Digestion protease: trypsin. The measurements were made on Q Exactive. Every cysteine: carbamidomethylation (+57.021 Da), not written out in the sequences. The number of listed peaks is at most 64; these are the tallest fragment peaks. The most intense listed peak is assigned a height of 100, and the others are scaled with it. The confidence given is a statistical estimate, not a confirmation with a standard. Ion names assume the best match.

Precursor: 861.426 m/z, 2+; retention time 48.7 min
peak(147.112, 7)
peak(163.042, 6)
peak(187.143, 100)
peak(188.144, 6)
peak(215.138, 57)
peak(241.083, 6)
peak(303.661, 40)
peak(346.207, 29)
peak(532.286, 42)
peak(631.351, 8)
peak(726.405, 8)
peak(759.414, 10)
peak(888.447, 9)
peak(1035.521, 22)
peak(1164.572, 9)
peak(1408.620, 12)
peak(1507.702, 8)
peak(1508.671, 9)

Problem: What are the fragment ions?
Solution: 147.112 -> y1 +K; 346.207 -> y3 +AQ; 532.286 -> y4 +W; 631.351 -> y5 +V; 759.414 -> y6 +Q; 888.447 -> y7 +E; 1035.521 -> y8 +F; 1164.572 -> y9 +E; 1408.620 -> y11 +DE; 1507.702 -> y12 +V; 215.138 -> b2 +TI; 187.143 -> a2; 188.144 -> a2 isotope

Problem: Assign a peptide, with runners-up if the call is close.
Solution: TIVDEEFEQVWAQK, 99%

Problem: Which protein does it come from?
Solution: sn-glycerol-3-phosphate-binding periplasmic protein UgpB (DM43_6142, A0AA88Z7A2, Burkholderia cepacia), residues 405 to 418 (shared; other genes: 7).

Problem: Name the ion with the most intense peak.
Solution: The signal at m/z 187.143 is annotated a2: the first 2 residues (TI), charge 1+, minus CO.